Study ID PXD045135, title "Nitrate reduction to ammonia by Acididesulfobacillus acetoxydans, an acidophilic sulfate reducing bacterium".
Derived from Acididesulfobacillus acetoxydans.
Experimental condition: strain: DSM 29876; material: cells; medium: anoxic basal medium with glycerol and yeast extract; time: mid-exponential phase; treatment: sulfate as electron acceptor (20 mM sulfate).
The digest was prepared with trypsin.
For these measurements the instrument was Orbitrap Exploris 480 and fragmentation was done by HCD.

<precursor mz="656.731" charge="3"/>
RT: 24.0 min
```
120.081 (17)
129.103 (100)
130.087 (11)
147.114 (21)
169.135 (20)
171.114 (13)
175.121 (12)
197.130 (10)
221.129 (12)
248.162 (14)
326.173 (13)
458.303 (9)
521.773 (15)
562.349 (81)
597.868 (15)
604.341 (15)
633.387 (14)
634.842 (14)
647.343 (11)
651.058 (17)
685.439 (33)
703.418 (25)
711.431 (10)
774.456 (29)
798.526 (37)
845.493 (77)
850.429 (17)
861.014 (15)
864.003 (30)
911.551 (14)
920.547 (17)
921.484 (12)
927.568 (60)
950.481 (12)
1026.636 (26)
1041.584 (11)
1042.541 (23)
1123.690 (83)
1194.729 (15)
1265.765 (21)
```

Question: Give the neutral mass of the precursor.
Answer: In daltons, 1967.171, from (m/z − 1.00728) × 3.

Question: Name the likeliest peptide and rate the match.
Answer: KIGTFGVAAPVEIARPITK
P(correct): 99%

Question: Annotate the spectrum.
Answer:
* 120.081 = immonium F
* 129.103 = y1-18
* 130.087 = y1-17
* 147.114 = y1
* 169.135 = internal PV-28
* 171.114 = internal IG
* 197.130 = internal PV
* 248.162 = y2
* 326.173 = internal PVE
* 458.303 = y4
* 562.349 = y10^2
* 597.868 = y11^2
* 633.387 = y12^2
* 651.058 = p-17^3
* 685.439 = y6
* 703.418 = b7
* 711.431 = y14^2
* 774.456 = b8
* 798.526 = y7
* 845.493 = b9
* 861.014 = b17^2
* 864.003 = y17^2
* 920.547 = y18^2
* 927.568 = y8
* 1026.636 = y9
* 1123.690 = y10
* 1194.729 = y11
* 1265.765 = y12